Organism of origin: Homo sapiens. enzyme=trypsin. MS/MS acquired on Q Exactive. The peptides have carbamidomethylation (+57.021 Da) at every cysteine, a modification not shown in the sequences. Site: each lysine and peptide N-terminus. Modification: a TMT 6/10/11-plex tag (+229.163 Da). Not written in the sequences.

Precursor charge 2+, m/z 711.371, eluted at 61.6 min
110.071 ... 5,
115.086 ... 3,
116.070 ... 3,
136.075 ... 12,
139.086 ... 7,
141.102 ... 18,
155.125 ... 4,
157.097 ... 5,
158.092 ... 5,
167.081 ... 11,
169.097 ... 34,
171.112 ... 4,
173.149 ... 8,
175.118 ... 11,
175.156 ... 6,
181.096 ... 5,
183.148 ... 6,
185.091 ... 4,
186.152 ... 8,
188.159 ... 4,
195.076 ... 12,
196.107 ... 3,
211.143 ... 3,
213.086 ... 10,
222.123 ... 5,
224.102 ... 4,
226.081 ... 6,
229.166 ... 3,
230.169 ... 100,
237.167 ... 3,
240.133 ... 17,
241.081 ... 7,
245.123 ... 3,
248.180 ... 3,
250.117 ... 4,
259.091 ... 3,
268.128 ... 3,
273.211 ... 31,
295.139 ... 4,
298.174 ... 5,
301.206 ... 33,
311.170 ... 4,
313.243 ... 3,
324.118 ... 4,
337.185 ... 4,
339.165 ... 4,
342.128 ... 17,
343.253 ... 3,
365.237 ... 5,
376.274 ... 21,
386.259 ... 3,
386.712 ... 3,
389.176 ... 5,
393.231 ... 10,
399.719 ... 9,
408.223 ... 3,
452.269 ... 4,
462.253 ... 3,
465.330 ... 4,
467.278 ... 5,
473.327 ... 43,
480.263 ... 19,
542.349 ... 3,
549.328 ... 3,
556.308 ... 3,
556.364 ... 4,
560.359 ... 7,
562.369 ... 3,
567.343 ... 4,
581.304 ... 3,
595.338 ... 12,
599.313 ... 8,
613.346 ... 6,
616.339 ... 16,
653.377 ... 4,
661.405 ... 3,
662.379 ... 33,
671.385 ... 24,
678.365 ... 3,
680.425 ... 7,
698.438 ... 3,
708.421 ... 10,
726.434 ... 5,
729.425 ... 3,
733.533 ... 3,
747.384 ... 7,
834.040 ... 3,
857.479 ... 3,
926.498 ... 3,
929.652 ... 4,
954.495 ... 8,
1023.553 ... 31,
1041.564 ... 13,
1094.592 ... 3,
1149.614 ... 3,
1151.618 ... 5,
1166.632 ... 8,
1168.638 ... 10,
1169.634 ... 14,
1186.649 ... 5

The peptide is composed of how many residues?
The peptide has 11 residues.

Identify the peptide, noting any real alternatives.
1) APS[Phospho]QLPLSGSR | confident

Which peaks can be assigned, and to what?
230.169 intact tag
301.206 b1
662.379 precursor-H3PO4++
273.211 a1
1023.553 y10-H3PO4
616.339 y6
595.338 b4-H3PO4
175.118 y1
708.421 b5-H3PO4
599.313 y6-NH3
467.278 b3-H3PO4
389.176 y4-NH3
298.174 PLS internal
158.092 y1-NH3
926.498 y9-H3PO4
857.479 y8
729.425 y7
245.123 y2-NH3

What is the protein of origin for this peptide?
Kinesin-like protein KIFC1 (KIFC1, Q9BW19), residues 24 to 34.

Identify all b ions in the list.
b1.